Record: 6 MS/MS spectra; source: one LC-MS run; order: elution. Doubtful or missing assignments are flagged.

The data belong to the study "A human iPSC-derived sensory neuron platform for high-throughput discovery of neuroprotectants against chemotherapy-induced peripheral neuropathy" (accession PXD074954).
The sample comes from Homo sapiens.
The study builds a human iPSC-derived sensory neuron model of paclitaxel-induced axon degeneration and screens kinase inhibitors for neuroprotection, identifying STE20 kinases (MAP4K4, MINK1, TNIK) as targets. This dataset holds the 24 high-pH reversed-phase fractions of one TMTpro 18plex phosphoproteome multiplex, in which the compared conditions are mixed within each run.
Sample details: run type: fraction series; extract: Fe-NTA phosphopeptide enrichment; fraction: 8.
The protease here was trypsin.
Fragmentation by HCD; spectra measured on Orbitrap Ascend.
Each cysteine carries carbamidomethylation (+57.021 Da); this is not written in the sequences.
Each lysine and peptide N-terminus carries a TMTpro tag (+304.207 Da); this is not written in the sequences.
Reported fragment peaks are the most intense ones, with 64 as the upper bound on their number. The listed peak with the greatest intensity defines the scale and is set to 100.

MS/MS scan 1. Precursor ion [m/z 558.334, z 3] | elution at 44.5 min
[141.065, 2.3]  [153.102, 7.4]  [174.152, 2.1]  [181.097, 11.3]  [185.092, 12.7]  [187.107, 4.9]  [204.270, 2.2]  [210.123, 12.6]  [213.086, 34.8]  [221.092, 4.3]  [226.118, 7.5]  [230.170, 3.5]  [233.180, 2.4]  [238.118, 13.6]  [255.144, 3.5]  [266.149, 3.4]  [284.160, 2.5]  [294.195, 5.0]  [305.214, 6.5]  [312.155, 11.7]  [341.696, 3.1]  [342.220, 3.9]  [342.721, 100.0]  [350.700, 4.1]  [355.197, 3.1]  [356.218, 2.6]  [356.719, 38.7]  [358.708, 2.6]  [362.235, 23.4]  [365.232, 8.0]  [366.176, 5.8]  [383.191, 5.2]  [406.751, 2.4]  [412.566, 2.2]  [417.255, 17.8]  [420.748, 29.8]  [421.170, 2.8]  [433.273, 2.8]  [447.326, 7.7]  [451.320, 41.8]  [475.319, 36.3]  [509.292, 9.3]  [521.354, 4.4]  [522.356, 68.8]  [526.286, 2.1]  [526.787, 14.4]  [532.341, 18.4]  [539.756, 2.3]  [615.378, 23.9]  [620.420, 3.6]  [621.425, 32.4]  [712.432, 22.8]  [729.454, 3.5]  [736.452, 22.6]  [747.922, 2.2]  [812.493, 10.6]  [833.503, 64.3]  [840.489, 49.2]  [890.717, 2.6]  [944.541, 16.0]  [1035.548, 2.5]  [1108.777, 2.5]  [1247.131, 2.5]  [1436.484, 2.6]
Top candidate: GIGT(-h2o)PQPDVAK
Conf.: probable
Fragment matches:
[141.065, 2.3] [int. GT(-h2o)]  [153.102, 7.4] [int. T(-h2o)P-CO]  [174.152, 2.1] [?]  [181.097, 11.3] [int. T(-h2o)P]  [185.092, 12.7] [int. PD-CO]  [187.107, 4.9] [?]  [204.270, 2.2] [?]  [210.123, 12.6] [?]  [213.086, 34.8] [int. PD]  [221.092, 4.3] [?]  [226.118, 7.5] [int. PQ]  [230.170, 3.5] [?]  [233.180, 2.4] [?]  [238.118, 13.6] [int. GT(-h2o)P]  [255.144, 3.5] [?]  [266.149, 3.4] [?]  [284.160, 2.5] [?]  [294.195, 5.0] [?]  [305.214, 6.5] [intact tag]  [312.155, 11.7] [int. PDV]  [341.696, 3.1] [?]  [342.220, 3.9] [?]  [342.721, 100.0] [?]  [350.700, 4.1] [?]  [355.197, 3.1] [?]  [356.218, 2.6] [?]  [356.719, 38.7] [?]  [358.708, 2.6] [?]  [362.235, 23.4] [b1]  [365.232, 8.0] [?]  [366.176, 5.8] [int. GT(-h2o)PQ]  [383.191, 5.2] [int. PDVA]  [406.751, 2.4] [?]  [412.566, 2.2] [?]  [417.255, 17.8] [y5 2+]  [420.748, 29.8] [?]  [421.170, 2.8] [?]  [433.273, 2.8] [?]  [447.326, 7.7] [a2]  [451.320, 41.8] [y1]  [475.319, 36.3] [b2]  [509.292, 9.3] [?]  [521.354, 4.4] [?]  [522.356, 68.8] [y2]  [526.286, 2.1] [?]  [526.787, 14.4] [?]  [532.341, 18.4] [b3]  [539.756, 2.3] [?]  [615.378, 23.9] [b4]  [620.420, 3.6] [?]  [621.425, 32.4] [y3]  [712.432, 22.8] [b5]  [729.454, 3.5] [?]  [736.452, 22.6] [y4]  [747.922, 2.2] [?]  [812.493, 10.6] [a6]  [833.503, 64.3] [y5]  [840.489, 49.2] [b6]  [890.717, 2.6] [?]  [944.541, 16.0] [y6-NH3]  [1035.548, 2.5] [b8-NH3]  [1108.777, 2.5] [?]  [1247.131, 2.5] [?]  [1436.484, 2.6] [?]

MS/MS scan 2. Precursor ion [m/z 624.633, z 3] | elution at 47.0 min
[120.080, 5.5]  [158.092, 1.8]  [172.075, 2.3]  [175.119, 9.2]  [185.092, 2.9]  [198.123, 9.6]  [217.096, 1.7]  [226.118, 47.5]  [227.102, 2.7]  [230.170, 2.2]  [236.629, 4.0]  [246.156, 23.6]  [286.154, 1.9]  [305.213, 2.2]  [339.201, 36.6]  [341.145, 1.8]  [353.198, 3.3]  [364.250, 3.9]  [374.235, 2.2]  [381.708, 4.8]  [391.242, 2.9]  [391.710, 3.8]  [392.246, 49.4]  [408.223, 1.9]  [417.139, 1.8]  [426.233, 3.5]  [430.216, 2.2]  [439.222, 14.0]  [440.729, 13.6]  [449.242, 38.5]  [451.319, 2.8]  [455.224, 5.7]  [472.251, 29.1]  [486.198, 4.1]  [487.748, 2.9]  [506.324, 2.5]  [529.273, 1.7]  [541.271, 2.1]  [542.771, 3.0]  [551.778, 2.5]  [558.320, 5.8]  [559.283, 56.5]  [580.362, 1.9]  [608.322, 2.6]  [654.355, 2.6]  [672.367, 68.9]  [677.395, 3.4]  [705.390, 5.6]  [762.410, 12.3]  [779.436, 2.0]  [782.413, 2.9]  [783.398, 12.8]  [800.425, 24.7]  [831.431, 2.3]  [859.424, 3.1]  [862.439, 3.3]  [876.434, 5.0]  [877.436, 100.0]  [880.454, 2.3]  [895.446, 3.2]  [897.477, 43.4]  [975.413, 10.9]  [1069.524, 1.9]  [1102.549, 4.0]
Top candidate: SPS(ph)FGDPQLSPEAR
Conf.: probable
Alternatives: S(ph)PSFGDPQLSPEAR [outside chance]
Fragment matches for the leading candidate:
[120.080, 5.5] [imm. F]  [158.092, 1.8] [y1-NH3]  [172.075, 2.3] [?]  [175.119, 9.2] [y1]  [185.092, 2.9] [int. SP]  [198.123, 9.6] [int. PQ-CO]  [217.096, 1.7] [?]  [226.118, 47.5] [int. PQ]  [227.102, 2.7] [int. PE]  [230.170, 2.2] [?]  [236.629, 4.0] [y4 2+]  [246.156, 23.6] [y2]  [286.154, 1.9] [?]  [305.213, 2.2] [intact tag]  [339.201, 36.6] [int. PQL]  [341.145, 1.8] [int. DPQ]  [353.198, 3.3] [?]  [364.250, 3.9] [a1]  [374.235, 2.2] [?]  [381.708, 4.8] [?]  [391.242, 2.9] [?]  [391.710, 3.8] [y7-H2O 2+]  [392.246, 49.4] [b1]  [408.223, 1.9] [?]  [417.139, 1.8] [?]  [426.233, 3.5] [int. PQLS]  [430.216, 2.2] [?]  [439.222, 14.0] [?]  [440.729, 13.6] [y8-NH3 2+]  [449.242, 38.5] [y8 2+]  [451.319, 2.8] [?]  [455.224, 5.7] [y4-NH3]  [472.251, 29.1] [y4]  [486.198, 4.1] [?]  [487.748, 2.9] [?]  [506.324, 2.5] [?]  [529.273, 1.7] [?]  [541.271, 2.1] [y5-H2O]  [542.771, 3.0] [?]  [551.778, 2.5] [?]  [558.320, 5.8] [b3-H3PO4]  [559.283, 56.5] [y5]  [580.362, 1.9] [?]  [608.322, 2.6] [?]  [654.355, 2.6] [y6-H2O]  [672.367, 68.9] [y6]  [677.395, 3.4] [?]  [705.390, 5.6] [b4-H3PO4]  [762.410, 12.3] [b5-H3PO4]  [779.436, 2.0] [?]  [782.413, 2.9] [y7-H2O]  [783.398, 12.8] [y7-NH3]  [800.425, 24.7] [y7]  [831.431, 2.3] [?]  [859.424, 3.1] [?]  [862.439, 3.3] [?]  [876.434, 5.0] [?]  [877.436, 100.0] [b6-H3PO4]  [880.454, 2.3] [y8-NH3]  [895.446, 3.2] [?]  [897.477, 43.4] [y8]  [975.413, 10.9] [b6]  [1069.524, 1.9] [y10]  [1102.549, 4.0] [b8-H3PO4]

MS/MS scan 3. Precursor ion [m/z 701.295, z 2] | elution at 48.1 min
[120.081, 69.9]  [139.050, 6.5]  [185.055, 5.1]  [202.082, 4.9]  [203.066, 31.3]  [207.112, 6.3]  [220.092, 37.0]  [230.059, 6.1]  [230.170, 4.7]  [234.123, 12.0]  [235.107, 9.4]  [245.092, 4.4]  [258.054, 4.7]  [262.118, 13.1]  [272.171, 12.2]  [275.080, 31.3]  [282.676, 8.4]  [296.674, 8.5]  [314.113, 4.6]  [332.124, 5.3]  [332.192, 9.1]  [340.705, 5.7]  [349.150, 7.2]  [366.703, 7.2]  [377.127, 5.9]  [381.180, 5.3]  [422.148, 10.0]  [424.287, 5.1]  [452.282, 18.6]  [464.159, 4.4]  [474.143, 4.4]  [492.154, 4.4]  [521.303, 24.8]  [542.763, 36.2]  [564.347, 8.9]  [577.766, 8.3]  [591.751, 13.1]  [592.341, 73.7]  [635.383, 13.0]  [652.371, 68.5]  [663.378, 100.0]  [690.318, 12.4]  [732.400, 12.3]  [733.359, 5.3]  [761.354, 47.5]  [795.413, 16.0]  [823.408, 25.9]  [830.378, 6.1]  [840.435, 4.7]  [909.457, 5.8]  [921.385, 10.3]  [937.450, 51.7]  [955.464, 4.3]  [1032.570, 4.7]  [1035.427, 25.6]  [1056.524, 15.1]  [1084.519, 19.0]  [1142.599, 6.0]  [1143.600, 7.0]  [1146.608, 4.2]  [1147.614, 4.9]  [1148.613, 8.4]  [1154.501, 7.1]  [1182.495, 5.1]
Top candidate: FS(ph)AACNFSN
Conf.: secure
Fragment matches:
[120.081, 69.9] [imm. F]  [139.050, 6.5] [?]  [185.055, 5.1] [?]  [202.082, 4.9] [y2-H2O]  [203.066, 31.3] [y2-NH3]  [207.112, 6.3] [int. FS-CO]  [220.092, 37.0] [y2]  [230.059, 6.1] [?]  [230.170, 4.7] [?]  [234.123, 12.0] [int. NF-CO]  [235.107, 9.4] [int. FS]  [245.092, 4.4] [?]  [258.054, 4.7] [?]  [262.118, 13.1] [int. NF]  [272.171, 12.2] [?]  [275.080, 31.3] [int. CN]  [282.676, 8.4] [?]  [296.674, 8.5] [?]  [314.113, 4.6] [?]  [332.124, 5.3] [?]  [332.192, 9.1] [?]  [340.705, 5.7] [?]  [349.150, 7.2] [y3-H2O]  [366.703, 7.2] [?]  [377.127, 5.9] [?]  [381.180, 5.3] [?]  [422.148, 10.0] [int. CNF]  [424.287, 5.1] [a1]  [452.282, 18.6] [b1]  [464.159, 4.4] [?]  [474.143, 4.4] [?]  [492.154, 4.4] [?]  [521.303, 24.8] [b2-H3PO4]  [542.763, 36.2] [?]  [564.347, 8.9] [?]  [577.766, 8.3] [?]  [591.751, 13.1] [?]  [592.341, 73.7] [b3-H3PO4]  [635.383, 13.0] [?]  [652.371, 68.5] [?]  [663.378, 100.0] [b4-H3PO4]  [690.318, 12.4] [b3]  [732.400, 12.3] [?]  [733.359, 5.3] [a4]  [761.354, 47.5] [b4]  [795.413, 16.0] [?]  [823.408, 25.9] [b5-H3PO4]  [830.378, 6.1] [?]  [840.435, 4.7] [?]  [909.457, 5.8] [?]  [921.385, 10.3] [b5]  [937.450, 51.7] [b6-H3PO4]  [955.464, 4.3] [?]  [1032.570, 4.7] [?]  [1035.427, 25.6] [b6]  [1056.524, 15.1] [?]  [1084.519, 19.0] [b7-H3PO4]  [1142.599, 6.0] [?]  [1143.600, 7.0] [?]  [1146.608, 4.2] [?]  [1147.614, 4.9] [?]  [1148.613, 8.4] [?]  [1154.501, 7.1] [a7]  [1182.495, 5.1] [b7]

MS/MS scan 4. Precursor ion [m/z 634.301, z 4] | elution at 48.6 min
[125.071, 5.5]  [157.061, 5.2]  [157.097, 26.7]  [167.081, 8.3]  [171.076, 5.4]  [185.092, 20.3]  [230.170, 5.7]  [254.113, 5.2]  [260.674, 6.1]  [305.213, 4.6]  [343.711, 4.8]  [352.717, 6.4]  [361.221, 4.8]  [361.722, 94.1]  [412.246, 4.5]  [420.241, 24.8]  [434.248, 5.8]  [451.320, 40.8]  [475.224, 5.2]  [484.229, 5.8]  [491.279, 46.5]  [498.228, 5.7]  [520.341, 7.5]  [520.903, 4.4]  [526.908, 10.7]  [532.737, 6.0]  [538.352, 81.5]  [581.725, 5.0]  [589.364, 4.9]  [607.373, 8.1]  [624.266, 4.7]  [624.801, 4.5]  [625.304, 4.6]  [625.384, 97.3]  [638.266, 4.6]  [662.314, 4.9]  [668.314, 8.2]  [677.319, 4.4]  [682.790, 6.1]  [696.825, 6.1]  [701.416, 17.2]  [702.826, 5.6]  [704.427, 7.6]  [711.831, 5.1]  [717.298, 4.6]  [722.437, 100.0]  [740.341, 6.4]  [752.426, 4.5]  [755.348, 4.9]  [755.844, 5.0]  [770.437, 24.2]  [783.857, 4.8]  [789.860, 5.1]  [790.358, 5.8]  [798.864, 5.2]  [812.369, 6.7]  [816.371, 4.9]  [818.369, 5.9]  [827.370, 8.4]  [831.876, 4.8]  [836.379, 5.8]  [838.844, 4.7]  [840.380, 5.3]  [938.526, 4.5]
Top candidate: DAPT(ph)S(ph)PASVASSSSTPSSK via the M+2 peak
Conf.: outside chance
Alternatives: DAPTS(ph)PAS(ph)VASSSSTPSSK via the M+2 peak [outside chance]; DAPTS(ph)PASVAS(ph)SSSTPSSK via the M+2 peak [outside chance]; DAPTS(ph)PASVASS(ph)SSTPSSK via the M+2 peak [outside chance]
Fragment matches for the leading candidate:
[125.071, 5.5] [?]  [157.061, 5.2] [?]  [157.097, 26.7] [int. PS-CO]  [167.081, 8.3] [int. PS-H2O]  [171.076, 5.4] [?]  [185.092, 20.3] [int. PS]  [230.170, 5.7] [?]  [254.113, 5.2] [?]  [260.674, 6.1] [y2-H2O 2+]  [305.213, 4.6] [intact tag]  [343.711, 4.8] [?]  [352.717, 6.4] [y4-H2O 2+]  [361.221, 4.8] [?]  [361.722, 94.1] [y4 2+]  [412.246, 4.5] [y5 2+]  [420.241, 24.8] [b1]  [434.248, 5.8] [?]  [451.320, 40.8] [y1]  [475.224, 5.2] [?]  [484.229, 5.8] [?]  [491.279, 46.5] [b2]  [498.228, 5.7] [?]  [520.341, 7.5] [y2-H2O]  [520.903, 4.4] [?]  [526.908, 10.7] [?]  [532.737, 6.0] [?]  [538.352, 81.5] [y2]  [581.725, 5.0] [?]  [589.364, 4.9] [?]  [607.373, 8.1] [y3-H2O]  [624.266, 4.7] [?]  [624.801, 4.5] [?]  [625.304, 4.6] [?]  [625.384, 97.3] [y3]  [638.266, 4.6] [?]  [662.314, 4.9] [?]  [668.314, 8.2] [?]  [677.319, 4.4] [?]  [682.790, 6.1] [?]  [696.825, 6.1] [?]  [701.416, 17.2] [?]  [702.826, 5.6] [?]  [704.427, 7.6] [y4-H2O]  [711.831, 5.1] [?]  [717.298, 4.6] [?]  [722.437, 100.0] [y4]  [740.341, 6.4] [?]  [752.426, 4.5] [?]  [755.348, 4.9] [?]  [755.844, 5.0] [?]  [770.437, 24.2] [?]  [783.857, 4.8] [?]  [789.860, 5.1] [?]  [790.358, 5.8] [?]  [798.864, 5.2] [?]  [812.369, 6.7] [?]  [816.371, 4.9] [?]  [818.369, 5.9] [?]  [827.370, 8.4] [?]  [831.876, 4.8] [?]  [836.379, 5.8] [?]  [838.844, 4.7] [?]  [840.380, 5.3] [?]  [938.526, 4.5] [?]

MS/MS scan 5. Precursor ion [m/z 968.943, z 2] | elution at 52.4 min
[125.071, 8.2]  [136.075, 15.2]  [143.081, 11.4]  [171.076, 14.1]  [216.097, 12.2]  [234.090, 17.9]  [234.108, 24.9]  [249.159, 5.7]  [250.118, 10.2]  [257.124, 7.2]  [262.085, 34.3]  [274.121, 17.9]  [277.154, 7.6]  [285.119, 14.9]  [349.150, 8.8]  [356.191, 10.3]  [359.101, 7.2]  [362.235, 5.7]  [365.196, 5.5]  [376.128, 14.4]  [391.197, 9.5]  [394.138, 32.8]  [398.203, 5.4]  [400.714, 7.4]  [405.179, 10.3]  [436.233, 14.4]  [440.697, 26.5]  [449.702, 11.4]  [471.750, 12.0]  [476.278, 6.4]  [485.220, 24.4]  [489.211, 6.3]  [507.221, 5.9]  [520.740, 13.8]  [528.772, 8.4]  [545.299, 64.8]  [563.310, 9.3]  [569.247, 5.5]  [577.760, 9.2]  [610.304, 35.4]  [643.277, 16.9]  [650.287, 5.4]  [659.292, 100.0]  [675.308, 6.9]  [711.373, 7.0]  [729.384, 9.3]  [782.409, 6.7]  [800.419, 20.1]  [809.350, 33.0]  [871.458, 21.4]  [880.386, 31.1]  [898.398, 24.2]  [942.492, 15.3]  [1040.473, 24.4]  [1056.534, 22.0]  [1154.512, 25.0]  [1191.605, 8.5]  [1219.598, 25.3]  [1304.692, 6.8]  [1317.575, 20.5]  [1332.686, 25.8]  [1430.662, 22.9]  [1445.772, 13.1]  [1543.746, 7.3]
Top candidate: GGGS(ph)PSAAANYLLCTN
Conf.: secure
Fragment matches:
[125.071, 8.2] [?]  [136.075, 15.2] [imm. Y]  [143.081, 11.4] [int. AA]  [171.076, 14.1] [?]  [216.097, 12.2] [y2-H2O]  [234.090, 17.9] [int. CT-CO]  [234.108, 24.9] [y2]  [249.159, 5.7] [int. YL-CO]  [250.118, 10.2] [?]  [257.124, 7.2] [int. AAN]  [262.085, 34.3] [int. CT]  [274.121, 17.9] [int. LC]  [277.154, 7.6] [int. YL]  [285.119, 14.9] [?]  [349.150, 8.8] [int. ANY]  [356.191, 10.3] [?]  [359.101, 7.2] [?]  [362.235, 5.7] [b1]  [365.196, 5.5] [?]  [376.128, 14.4] [y3-H2O]  [391.197, 9.5] [int. NYL]  [394.138, 32.8] [y3]  [398.203, 5.4] [int. PSAAA]  [400.714, 7.4] [?]  [405.179, 10.3] [?]  [436.233, 14.4] [?]  [440.697, 26.5] [?]  [449.702, 11.4] [?]  [471.750, 12.0] [?]  [476.278, 6.4] [b3]  [485.220, 24.4] [?]  [489.211, 6.3] [y4-H2O]  [507.221, 5.9] [y4]  [520.740, 13.8] [?]  [528.772, 8.4] [?]  [545.299, 64.8] [b4-H3PO4]  [563.310, 9.3] [?]  [569.247, 5.5] [?]  [577.760, 9.2] [?]  [610.304, 35.4] [?]  [643.277, 16.9] [b4]  [650.287, 5.4] [?]  [659.292, 100.0] [?]  [675.308, 6.9] [?]  [711.373, 7.0] [?]  [729.384, 9.3] [b6-H3PO4]  [782.409, 6.7] [?]  [800.419, 20.1] [b7-H3PO4]  [809.350, 33.0] [b6-H2O]  [871.458, 21.4] [b8-H3PO4]  [880.386, 31.1] [b7-H2O]  [898.398, 24.2] [b7]  [942.492, 15.3] [b9-H3PO4]  [1040.473, 24.4] [b9]  [1056.534, 22.0] [b10-H3PO4]  [1154.512, 25.0] [b10]  [1191.605, 8.5] [?]  [1219.598, 25.3] [b11-H3PO4]  [1304.692, 6.8] [?]  [1317.575, 20.5] [b11]  [1332.686, 25.8] [b12-H3PO4]  [1430.662, 22.9] [b12]  [1445.772, 13.1] [b13-H3PO4]  [1543.746, 7.3] [b13]

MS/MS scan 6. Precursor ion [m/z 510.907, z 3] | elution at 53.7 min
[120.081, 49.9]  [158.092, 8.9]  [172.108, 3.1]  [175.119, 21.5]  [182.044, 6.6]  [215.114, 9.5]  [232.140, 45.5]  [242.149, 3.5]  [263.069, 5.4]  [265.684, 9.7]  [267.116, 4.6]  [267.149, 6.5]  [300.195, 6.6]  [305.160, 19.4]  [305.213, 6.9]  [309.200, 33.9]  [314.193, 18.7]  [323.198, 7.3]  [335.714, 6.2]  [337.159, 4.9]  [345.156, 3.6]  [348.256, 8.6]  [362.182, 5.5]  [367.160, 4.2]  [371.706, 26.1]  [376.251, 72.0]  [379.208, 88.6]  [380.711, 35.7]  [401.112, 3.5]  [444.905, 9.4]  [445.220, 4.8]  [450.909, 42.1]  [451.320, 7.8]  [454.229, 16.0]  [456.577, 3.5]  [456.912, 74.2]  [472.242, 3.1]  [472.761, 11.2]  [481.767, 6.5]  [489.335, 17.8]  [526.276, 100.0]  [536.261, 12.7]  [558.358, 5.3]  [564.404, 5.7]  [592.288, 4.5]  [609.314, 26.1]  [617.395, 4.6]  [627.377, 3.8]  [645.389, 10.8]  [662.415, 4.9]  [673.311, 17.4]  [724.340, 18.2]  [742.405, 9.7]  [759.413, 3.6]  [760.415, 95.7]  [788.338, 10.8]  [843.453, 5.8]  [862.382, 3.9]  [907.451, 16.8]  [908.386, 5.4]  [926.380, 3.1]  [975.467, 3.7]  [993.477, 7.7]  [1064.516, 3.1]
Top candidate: AIS(ph)SDM(ox)FFGR
Conf.: uncertain
Alternatives: AISS(ph)DM(ox)FFGR [uncertain]
Fragment matches for the leading candidate:
[120.081, 49.9] [imm. F]  [158.092, 8.9] [y1-NH3]  [172.108, 3.1] [?]  [175.119, 21.5] [y1]  [182.044, 6.6] [?]  [215.114, 9.5] [y2-NH3]  [232.140, 45.5] [y2]  [242.149, 3.5] [?]  [263.069, 5.4] [int. DM(ox)]  [265.684, 9.7] [?]  [267.116, 4.6] [?]  [267.149, 6.5] [?]  [300.195, 6.6] [?]  [305.160, 19.4] [y5-CH4SO 2+]  [305.213, 6.9] [intact tag]  [309.200, 33.9] [?]  [314.193, 18.7] [?]  [323.198, 7.3] [?]  [335.714, 6.2] [?]  [337.159, 4.9] [y5 2+]  [345.156, 3.6] [?]  [348.256, 8.6] [a1]  [362.182, 5.5] [y3-NH3]  [367.160, 4.2] [?]  [371.706, 26.1] [?]  [376.251, 72.0] [b1]  [379.208, 88.6] [y3]  [380.711, 35.7] [?]  [401.112, 3.5] [?]  [444.905, 9.4] [?]  [445.220, 4.8] [?]  [450.909, 42.1] [?]  [451.320, 7.8] [?]  [454.229, 16.0] [?]  [456.577, 3.5] [?]  [456.912, 74.2] [?]  [472.242, 3.1] [?]  [472.761, 11.2] [?]  [481.767, 6.5] [?]  [489.335, 17.8] [b2]  [526.276, 100.0] [y4]  [536.261, 12.7] [?]  [558.358, 5.3] [b3-H3PO4]  [564.404, 5.7] [?]  [592.288, 4.5] [?]  [609.314, 26.1] [y5-CH4SO]  [617.395, 4.6] [?]  [627.377, 3.8] [?]  [645.389, 10.8] [b4-H3PO4]  [662.415, 4.9] [?]  [673.311, 17.4] [y5]  [724.340, 18.2] [y6-CH4SO]  [742.405, 9.7] [?]  [759.413, 3.6] [?]  [760.415, 95.7] [b5-H3PO4]  [788.338, 10.8] [y6]  [843.453, 5.8] [?]  [862.382, 3.9] [?]  [907.451, 16.8] [b6-H3PO4]  [908.386, 5.4] [?]  [926.380, 3.1] [?]  [975.467, 3.7] [?]  [993.477, 7.7] [?]  [1064.516, 3.1] [?]